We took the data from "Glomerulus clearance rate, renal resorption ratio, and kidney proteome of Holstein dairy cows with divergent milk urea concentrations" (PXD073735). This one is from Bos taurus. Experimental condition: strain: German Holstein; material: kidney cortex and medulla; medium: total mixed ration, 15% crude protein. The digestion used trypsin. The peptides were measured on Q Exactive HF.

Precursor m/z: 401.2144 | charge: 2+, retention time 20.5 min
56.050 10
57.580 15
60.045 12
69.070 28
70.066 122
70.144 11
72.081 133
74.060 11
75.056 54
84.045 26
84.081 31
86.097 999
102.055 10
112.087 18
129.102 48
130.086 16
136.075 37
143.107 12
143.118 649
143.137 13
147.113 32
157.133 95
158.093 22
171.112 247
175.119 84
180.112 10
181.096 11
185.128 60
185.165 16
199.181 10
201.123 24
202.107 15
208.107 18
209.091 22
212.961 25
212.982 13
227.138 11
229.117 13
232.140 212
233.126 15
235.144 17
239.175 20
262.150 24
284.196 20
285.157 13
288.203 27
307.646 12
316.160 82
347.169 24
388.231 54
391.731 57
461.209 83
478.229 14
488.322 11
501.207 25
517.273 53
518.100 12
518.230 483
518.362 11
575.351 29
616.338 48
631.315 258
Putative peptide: GIIGNDGR (99%)
Chemical formula: C32H56N12O12
Theoretical neutral mass: 800.4141 Da
Precursor error: +0.2 ppm
Bonds covered: 6 of 7
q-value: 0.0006
Protein match: Clustered mitochondria protein homolog (CLUH, A0A3Q1LJJ5)
Taxon: Bos taurus
Order not shown by the fragments: G1-I2
Ion assignments:
175.119: y1
232.140: y2
347.169: y3
461.209: y4
518.230: y5
631.315: y6
316.160: y6²⁺
171.112: b2
284.196: b3
158.093: y1-NH3
501.207: y5-NH3
307.646: y6-NH3²⁺
143.118: a2
285.157: int(IGN)
86.097: Imm-L/I
112.087: Imm-R-NH3